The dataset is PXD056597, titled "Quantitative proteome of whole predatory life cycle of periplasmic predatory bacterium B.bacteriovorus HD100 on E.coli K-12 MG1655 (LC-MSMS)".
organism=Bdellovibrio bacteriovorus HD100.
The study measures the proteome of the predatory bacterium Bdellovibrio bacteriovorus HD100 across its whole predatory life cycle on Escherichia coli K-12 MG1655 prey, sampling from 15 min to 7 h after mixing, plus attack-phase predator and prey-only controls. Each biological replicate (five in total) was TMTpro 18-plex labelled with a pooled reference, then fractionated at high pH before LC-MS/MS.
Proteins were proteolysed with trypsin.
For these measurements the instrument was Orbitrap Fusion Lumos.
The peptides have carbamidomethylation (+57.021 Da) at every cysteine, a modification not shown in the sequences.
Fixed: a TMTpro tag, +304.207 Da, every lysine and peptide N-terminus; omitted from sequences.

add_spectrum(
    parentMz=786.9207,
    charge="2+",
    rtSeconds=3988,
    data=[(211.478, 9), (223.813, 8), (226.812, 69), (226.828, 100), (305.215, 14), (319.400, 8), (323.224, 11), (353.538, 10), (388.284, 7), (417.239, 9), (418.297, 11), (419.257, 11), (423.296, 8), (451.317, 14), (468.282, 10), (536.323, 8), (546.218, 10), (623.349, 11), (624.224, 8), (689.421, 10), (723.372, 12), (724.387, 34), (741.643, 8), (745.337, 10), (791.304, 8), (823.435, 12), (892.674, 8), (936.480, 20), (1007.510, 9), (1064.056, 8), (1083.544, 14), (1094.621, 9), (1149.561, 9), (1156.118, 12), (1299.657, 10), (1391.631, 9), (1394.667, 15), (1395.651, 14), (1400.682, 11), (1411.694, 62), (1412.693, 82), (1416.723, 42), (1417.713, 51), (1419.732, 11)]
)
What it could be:
* NAFSPESYVVR [strong, 90%]
Monoisotopic mass: 1571.8268 Da | Mass error: +0.0 ppm | Share of listed intensity explained: 15% | Bond coverage: 7 of 10 | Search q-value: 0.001 | From protein: Tetratricopeptide repeat protein (Bd1474, Q6MMZ5) | Protein positions: 417-427
Matched peaks: 536.323 y4, 623.349 y5 +S, 936.480 y8 +SPE, 1083.544 y9 +F, 419.257 b1 +N, 724.387 b4 +AFS, 1299.657 b9, 305.215 cleaved tag